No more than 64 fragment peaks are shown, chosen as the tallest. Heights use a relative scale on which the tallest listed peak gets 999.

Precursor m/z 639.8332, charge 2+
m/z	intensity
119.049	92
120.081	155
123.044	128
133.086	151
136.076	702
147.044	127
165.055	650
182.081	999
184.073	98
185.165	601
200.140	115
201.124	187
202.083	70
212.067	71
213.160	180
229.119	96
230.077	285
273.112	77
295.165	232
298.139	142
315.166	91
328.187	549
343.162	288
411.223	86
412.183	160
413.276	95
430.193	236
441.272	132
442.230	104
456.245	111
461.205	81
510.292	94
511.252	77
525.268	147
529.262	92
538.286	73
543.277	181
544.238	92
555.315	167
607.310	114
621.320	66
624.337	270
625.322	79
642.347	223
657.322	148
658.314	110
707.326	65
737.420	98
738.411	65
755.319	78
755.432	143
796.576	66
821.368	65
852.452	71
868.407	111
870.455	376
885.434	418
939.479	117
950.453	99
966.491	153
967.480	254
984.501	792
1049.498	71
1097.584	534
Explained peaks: 136.076 [imm Y], 182.081 [y1], 184.073 [int NS-18], 185.165 [a2], 201.124 [int SI], 202.083 [int NS], 213.160 [b2], 229.119 [int LD], 230.077 [int DN], 295.165 [y2], 315.166 [int INS], 328.187 [b3], 343.162 [int DIN], 413.276 [a4], 430.193 [int DINS], 441.272 [b4], 456.245 [int LDIN], 538.286 [b5-17], 555.315 [b5], 624.337 [b6-18], 625.322 [b6-17], 642.347 [b6], 707.326 [y6-17], 737.420 [b7-18], 738.411 [b7-17], 755.432 [b7], 821.368 [y7-17], 852.452 [b8-18], 870.455 [b8], 966.491 [b9-18], 967.480 [b9-17], 984.501 [b9], 1097.584 [b10]
Proposed sequence: VLDINSIDNLY [near certain]
PTMs: none
Elemental formula: C57H91N13O20
Precursor mass error: +1.2 ppm
Protein match: Interferon-induced protein 44-like (IFI44L, Q53G44)
Protein positions: 322-332
Taxon: Homo sapiens
Precursor neutral mass: 1277.652 Da
Order not shown by the fragments: V1-L2

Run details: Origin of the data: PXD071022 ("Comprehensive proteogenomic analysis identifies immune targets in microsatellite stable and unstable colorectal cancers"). The sample originates from Homo sapiens. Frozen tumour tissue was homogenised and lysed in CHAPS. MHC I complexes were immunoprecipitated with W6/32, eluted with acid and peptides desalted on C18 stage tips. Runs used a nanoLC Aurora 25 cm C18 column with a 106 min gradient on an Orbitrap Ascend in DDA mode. Sample conditions: material: primary tumor tissue (rectum); clinical group: rectum adenocarcinoma; extract: HLA class I peptides (W6/32 immunoprecipitation). The peptides were analyzed without enzymatic digestion. Measured on Orbitrap Ascend.